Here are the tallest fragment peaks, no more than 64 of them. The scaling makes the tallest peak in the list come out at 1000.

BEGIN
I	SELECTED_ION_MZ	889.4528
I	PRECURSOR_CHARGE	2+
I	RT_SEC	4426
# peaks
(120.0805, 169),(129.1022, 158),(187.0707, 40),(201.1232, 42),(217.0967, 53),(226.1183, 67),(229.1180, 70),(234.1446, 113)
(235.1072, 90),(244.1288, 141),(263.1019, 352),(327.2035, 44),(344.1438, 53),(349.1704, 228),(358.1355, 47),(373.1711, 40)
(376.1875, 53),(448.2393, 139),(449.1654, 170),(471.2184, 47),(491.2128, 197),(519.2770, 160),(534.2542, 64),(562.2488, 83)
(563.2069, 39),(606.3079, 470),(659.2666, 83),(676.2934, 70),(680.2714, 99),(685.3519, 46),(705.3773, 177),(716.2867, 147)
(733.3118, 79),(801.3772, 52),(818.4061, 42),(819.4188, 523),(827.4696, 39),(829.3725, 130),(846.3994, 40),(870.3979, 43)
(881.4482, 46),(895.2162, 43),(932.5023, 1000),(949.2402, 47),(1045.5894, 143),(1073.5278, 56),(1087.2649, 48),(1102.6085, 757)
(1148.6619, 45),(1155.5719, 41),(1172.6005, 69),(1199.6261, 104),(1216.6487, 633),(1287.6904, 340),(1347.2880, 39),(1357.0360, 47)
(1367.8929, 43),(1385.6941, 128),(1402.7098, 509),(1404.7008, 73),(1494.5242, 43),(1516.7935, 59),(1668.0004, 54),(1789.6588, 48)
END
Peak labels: 234.1446 [y_2 +KS] | 349.1704 [y_3 +D] | 448.2393 [y_4 +V] | 519.2770 [y_5 +A] | 606.3079 [y_6 +S] | 705.3773 [y_7 +V] | 819.4188 [y_8 +N] | 932.5023 [y_9 +L] | 1045.5894 [y_10 +I] | 1102.6085 [y_11 +G] | 1216.6487 [y_12 +N] | 1287.6904 [y_13 +A] | 1402.7098 [y_14 +D] | 263.1019 [b_2 +FD] | 376.1875 [b_3 +I] | 491.2128 [b_4 +D] | 562.2488 [b_5 +A] | 676.2934 [b_6 +N] | 733.3118 [b_7 +G] | 846.3994 [b_8 +I] | 1073.5278 [b_10 +LN] | 1172.6005 [b_11 +V] | 1199.6261 [y_12-NH3] | 1385.6941 [y_14-NH3] | 659.2666 [b_6-NH3] | 716.2867 [b_7-NH3] | 829.3725 [b_8-NH3] | 1155.5719 [b_11-NH3] | 235.1072 [a_2] | 534.2542 [a_5] | 818.4061 [a_8] | 187.0707 [internal DA] | 201.1232 [internal DI-CO] | 229.1180 [internal DI] | 244.1288 [internal DK] | 327.2035 [internal LNV] | 344.1438 [internal DID] | 358.1355 [internal DANG] | 373.1711 [internal SAVD] | 120.0805 [immonium F]
Matches:
* FDIDANGILNVSAVDKS (prob. 0.99)
PTMs: none
Elemental formula: C77H124N20O28
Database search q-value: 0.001
Protein match: Heat shock cognate 71 kDa protein (HSPA8, P11142)
Organism: Homo sapiens
Order not shown by the fragments: F1-D2, K16-S17

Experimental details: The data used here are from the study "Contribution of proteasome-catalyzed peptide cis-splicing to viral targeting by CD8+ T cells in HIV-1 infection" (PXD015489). This one is from Homo sapiens. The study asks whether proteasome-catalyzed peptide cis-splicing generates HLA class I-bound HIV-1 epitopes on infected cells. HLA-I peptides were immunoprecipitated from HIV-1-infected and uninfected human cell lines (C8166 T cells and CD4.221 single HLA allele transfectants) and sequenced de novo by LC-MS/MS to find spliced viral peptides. Conditions of this sample: strain: C8166; material: T cell line cells; treatment: uninfected; extract: HLA class I-bound peptides (W6/32 immunoprecipitation). The experiment did not involve protease digestion of the sample. Acquisition instrument: Orbitrap Fusion Lumos.